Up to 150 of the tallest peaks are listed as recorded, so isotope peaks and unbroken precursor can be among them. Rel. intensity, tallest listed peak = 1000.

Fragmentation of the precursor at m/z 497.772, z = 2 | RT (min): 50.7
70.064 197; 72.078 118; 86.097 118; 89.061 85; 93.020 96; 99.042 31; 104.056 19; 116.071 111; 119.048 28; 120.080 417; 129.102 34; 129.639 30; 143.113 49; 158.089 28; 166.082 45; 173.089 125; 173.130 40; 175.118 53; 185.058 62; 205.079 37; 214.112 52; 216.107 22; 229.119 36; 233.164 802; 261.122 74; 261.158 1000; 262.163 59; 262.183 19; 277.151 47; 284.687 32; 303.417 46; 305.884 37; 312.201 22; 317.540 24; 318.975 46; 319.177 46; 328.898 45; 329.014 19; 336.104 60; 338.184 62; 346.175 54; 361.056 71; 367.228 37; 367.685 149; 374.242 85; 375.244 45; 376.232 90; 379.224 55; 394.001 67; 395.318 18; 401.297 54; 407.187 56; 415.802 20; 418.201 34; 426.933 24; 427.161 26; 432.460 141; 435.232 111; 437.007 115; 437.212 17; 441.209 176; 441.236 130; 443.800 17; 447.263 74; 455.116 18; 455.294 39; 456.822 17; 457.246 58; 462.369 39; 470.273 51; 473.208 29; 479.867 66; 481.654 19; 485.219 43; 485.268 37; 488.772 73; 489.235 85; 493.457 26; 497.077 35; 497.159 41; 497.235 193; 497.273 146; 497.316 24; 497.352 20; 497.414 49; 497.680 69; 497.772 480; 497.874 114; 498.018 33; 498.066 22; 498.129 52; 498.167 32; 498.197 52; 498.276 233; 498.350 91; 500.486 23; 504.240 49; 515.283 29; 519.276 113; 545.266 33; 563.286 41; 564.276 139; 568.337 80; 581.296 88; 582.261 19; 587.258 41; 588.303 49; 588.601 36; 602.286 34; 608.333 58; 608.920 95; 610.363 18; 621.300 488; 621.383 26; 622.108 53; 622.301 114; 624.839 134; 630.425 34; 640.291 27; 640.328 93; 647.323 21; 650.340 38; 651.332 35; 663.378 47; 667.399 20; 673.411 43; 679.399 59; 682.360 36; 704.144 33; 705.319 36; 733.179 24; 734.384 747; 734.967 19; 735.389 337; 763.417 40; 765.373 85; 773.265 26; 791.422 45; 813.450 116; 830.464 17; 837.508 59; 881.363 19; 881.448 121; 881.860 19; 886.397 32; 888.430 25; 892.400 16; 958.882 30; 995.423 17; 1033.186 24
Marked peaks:
y1 +R	175.118
y2 +Y	338.184
y3 +P	435.232
y4 +E	564.276
y5 +G	621.300
y6 +L	734.384
y7 +F	881.448
y7²⁺	441.236
b2 +LF	261.158
b3 +L	374.242
y1-NH3	158.089
y3-NH3	418.201
a2	233.164
precursor-H2O²⁺	488.772
precursor²⁺	497.772
internal-PY	261.122
imm. P	70.064
imm. L/I	86.097
imm. F	120.080
b2 13C	262.163
b3 13C	375.244
y5 13C	622.301
y6 13C	735.389
Match: LFLGEPYR
Reliability: 99%
PTMs: none; Backbone bonds with an ion: 7 of 7; Source protein: Polyphenol oxidase (L484_012127, W9S222); Position in protein: 304-311; Measured neutral mass: 993.529 Da; Order taken from the database: none

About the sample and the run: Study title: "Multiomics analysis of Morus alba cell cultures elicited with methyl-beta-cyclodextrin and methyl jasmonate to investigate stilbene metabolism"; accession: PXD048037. The specimen is from Morus alba. The peptides come from proteins digested with trypsin. Fragment spectra were generated by CID and measured on 6550 iFunnel Q-TOF LC/MS.